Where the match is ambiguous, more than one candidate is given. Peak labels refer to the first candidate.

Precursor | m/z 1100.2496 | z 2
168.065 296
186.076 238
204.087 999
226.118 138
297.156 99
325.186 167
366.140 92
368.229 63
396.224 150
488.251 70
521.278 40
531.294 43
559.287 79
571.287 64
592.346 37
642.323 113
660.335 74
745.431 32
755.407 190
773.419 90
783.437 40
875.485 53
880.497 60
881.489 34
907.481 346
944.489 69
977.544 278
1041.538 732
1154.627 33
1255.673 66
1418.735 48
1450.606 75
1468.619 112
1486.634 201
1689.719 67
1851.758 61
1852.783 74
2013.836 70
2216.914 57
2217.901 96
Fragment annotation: none made
Proposed sequence: unknown

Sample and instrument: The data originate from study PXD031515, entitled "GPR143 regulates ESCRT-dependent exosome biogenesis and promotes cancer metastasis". The sample derives from Homo sapiens. Measurements were performed with Q Exactive as the instrument.